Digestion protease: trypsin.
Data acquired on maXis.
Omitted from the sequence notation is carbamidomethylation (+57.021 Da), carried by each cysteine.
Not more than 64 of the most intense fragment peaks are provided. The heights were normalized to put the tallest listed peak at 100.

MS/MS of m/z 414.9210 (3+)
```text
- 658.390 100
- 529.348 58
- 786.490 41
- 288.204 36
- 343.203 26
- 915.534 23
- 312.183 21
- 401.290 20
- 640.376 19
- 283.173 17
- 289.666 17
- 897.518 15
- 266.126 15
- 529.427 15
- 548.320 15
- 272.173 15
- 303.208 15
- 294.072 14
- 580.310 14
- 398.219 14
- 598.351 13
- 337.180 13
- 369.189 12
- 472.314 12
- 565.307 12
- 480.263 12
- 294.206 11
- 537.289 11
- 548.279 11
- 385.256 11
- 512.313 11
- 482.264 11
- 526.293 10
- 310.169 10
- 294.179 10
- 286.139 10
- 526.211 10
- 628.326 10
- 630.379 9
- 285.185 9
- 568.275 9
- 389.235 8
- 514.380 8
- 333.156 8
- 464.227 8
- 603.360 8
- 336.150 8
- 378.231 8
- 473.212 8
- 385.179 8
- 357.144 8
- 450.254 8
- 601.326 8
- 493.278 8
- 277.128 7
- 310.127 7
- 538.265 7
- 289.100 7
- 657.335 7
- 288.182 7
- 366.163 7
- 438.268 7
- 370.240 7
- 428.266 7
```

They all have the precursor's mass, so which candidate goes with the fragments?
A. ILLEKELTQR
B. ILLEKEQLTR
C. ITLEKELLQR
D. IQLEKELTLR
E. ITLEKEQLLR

E (ITLEKEQLLR). Matched ions (b and y): 0 for A, 0 for B, 4 for C, 1 for D and 6 for E.

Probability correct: 99%
Annotated peaks: 288.204 (y2); 401.290 (y3); 529.348 (y4); 640.376 (y5-H2O); 658.390 (y5); 786.490 (y6); 897.518 (y7-H2O); 915.534 (y7)